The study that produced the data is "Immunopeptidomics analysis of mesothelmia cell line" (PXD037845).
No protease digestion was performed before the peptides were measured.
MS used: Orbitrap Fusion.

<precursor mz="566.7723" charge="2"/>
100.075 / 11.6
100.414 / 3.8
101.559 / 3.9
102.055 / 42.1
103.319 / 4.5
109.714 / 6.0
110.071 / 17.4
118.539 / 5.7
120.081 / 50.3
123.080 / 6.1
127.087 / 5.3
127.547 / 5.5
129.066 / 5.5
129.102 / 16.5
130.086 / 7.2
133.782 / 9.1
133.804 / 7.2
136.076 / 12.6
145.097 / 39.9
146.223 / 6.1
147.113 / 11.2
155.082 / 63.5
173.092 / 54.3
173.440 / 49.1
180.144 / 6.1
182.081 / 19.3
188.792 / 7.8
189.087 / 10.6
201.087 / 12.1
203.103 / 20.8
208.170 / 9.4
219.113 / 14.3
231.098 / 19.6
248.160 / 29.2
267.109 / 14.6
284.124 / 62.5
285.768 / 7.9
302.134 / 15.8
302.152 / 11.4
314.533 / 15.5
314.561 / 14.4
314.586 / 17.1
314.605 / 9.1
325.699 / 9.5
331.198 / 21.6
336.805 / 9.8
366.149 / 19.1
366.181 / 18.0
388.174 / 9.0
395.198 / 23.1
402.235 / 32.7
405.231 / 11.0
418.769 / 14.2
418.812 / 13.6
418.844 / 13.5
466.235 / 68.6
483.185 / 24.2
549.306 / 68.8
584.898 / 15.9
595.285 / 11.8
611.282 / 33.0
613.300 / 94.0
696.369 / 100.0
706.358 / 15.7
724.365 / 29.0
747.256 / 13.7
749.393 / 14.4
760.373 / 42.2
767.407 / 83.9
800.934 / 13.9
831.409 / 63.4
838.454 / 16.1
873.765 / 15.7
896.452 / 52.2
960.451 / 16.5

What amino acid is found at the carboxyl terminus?
Lysine (K).

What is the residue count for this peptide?
Its length is 10 residues.

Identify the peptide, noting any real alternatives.
ATEAFFAM[+15.9949]TK
Certainty: 0.99
Not ruled out: nothing close

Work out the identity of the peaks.
immonium E at 102.055, immonium F at 120.081, y1-H2O at 129.102, y1-NH3 at 130.086, a2 at 145.097, y1 at 147.113, b2-H2O at 155.082, b2 at 173.092, y2 at 248.160, b3-H2O at 284.124, b3 at 302.134, y3-CH4SO at 331.198, FAM[+15.9949] internal at 366.149, AFF internal at 366.181, y3 at 395.198, y4-CH4SO at 402.235, y4 at 466.235, y5-CH4SO at 549.306, y5-H2O at 595.285, y5 at 613.300, y6-CH4SO at 696.369, y6 at 760.373, y7-CH4SO at 767.407, y7 at 831.409, y8-CH4SO at 896.452, y8 at 960.451

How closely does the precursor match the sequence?
The theoretical value, m/z 566.7708, yields a relative error of +2.6 ppm.

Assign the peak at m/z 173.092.
At m/z 173.092 the ion is b2, which denotes the first 2 residues (AT), charge 1+.

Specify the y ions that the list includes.
y1, y2, y3, y4, y5, y6, y7 and y8.